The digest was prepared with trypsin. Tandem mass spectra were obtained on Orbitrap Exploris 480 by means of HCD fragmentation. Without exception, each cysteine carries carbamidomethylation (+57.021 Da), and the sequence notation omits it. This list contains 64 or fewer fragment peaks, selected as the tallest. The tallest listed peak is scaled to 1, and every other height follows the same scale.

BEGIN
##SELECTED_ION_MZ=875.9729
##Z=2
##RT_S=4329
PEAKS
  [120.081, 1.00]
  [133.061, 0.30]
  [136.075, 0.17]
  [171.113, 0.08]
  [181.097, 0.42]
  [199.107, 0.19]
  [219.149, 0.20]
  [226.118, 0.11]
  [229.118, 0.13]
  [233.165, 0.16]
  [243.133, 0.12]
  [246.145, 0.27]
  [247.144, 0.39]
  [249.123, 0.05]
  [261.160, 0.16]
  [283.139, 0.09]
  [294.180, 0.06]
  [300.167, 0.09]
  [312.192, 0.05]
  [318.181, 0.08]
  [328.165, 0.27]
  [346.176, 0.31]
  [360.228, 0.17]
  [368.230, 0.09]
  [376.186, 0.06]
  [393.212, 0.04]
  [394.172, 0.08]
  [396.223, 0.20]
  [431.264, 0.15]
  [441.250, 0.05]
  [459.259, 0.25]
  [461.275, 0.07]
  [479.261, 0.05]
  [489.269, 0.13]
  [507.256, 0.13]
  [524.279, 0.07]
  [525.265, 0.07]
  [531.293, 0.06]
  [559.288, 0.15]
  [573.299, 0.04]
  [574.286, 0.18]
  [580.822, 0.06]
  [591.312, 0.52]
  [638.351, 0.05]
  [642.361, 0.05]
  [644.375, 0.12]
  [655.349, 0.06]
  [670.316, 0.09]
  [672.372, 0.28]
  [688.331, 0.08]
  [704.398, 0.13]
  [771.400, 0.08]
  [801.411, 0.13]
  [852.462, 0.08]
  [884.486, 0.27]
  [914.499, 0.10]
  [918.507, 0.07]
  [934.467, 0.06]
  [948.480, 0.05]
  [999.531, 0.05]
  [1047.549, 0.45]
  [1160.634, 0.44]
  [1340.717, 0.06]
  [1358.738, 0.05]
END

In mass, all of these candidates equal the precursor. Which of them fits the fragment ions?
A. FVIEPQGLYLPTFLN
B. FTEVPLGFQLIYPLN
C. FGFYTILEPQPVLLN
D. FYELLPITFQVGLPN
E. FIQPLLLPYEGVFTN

Answer: A, FVIEPQGLYLPTFLN. Matching the b and y ions to the spectrum gives 13 for A, 4 for B, 2 for C, 1 for D and 2 for E.

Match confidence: high, 99%
Fragment assignments: imm(F) at 120.081; y1 at 133.061; imm(Y) at 136.075; internal GL at 171.113; internal PT-H2O at 181.097; internal PT at 199.107; a2 at 219.149; internal PQ at 226.118; y2-NH3 at 229.118; internal FL-CO at 233.165; internal IE at 243.133; y2 at 246.145; b2 at 247.144; internal TF at 249.123; internal FL at 261.160; internal PQG at 283.139; internal LPT-H2O at 294.180; internal LPT at 312.192; internal PTF-H2O at 328.165; internal PTF at 346.176; b3 at 360.228; y3-NH3 at 376.186; y3 at 393.212; internal PQGL at 396.223; internal LPTF at 459.259; a4 at 461.275; b4 at 489.269; internal PQGLY at 559.288; y5-H2O at 573.299; y5-NH3 at 574.286; y5 at 591.312; internal PQGLYL at 672.372; y6 at 704.398; b7 at 771.400; b8 at 884.486; b9 at 1047.549; b10 at 1160.634; b12-H2O at 1340.717; b12 at 1358.738